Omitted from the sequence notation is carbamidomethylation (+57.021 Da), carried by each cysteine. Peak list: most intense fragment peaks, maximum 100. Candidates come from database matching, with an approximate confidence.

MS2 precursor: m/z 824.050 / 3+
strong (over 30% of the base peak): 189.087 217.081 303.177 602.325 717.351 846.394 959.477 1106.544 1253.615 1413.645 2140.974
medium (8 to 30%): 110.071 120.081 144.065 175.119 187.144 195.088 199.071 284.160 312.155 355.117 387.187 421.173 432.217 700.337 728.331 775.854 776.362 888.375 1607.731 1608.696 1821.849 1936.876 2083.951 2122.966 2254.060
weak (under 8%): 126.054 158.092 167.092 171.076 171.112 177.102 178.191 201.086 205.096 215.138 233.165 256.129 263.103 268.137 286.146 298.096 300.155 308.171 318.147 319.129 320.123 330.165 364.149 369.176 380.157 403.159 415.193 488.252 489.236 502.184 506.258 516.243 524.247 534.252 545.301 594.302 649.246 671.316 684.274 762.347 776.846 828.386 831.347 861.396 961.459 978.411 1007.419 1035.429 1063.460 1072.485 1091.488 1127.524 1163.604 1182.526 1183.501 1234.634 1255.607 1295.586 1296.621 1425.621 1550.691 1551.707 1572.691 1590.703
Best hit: DTIGFDTLGHCFFLEDGIEQR
Confidence: near certain
Theoretical neutral mass: 2469.1271 Da; Intensity explained: 81%; Measured neutral mass: 2469.128 Da; Order not shown by the fragments: D1-T2, T7-L8
Annotation: 110.071 imm. H | 120.081 imm. F | 158.092 y1-NH3 | 167.092 int(GH-CO) | 171.112 int(IG) | 175.119 y1 | 177.102 int(GF-CO) | 187.144 int(TI-CO) | 189.087 a2 | 195.088 int(GH) | 199.071 b2-H2O | 205.096 int(GF) | 215.138 int(TI) | 217.081 b2 | 263.103 int(FD) | 298.096 int(HC) | 300.155 int(GIE) | 303.177 y2 | 308.171 int(LGH) | 312.155 b3-H2O | 320.123 int(GFD) | 330.165 b3 | 355.117 int(GHC) | 364.149 int(FDT) | 369.176 b4-H2O | 387.187 b4 | 415.193 y3-NH3 | 421.173 int(GFDT) | 432.217 y3 | 502.184 int(GHCF) | 506.258 a5 | 516.243 b5-H2O | 534.252 b5 | 545.301 y4 | 602.325 y5 | 717.351 y6 | 775.854 y12++ | 776.362 y12++ 13C | 828.386 y7-H2O | 846.394 y7 | 959.477 y8 | 1106.544 y9 | 1127.524 y19++ | 1253.615 y10 | 1413.645 y11 | 1550.691 y12 | 1551.707 y12 13C | 1590.703 y13-NH3 | 1607.731 y13 | 1821.849 y15 | 1936.876 y16 | 2083.951 y17 | 2122.966 y18-H2O | 2140.974 y18 | 2254.060 y19

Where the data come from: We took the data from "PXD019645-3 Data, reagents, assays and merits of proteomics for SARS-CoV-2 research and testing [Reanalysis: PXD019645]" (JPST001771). Digested with trypsin. Source instrument: Orbitrap Fusion Lumos.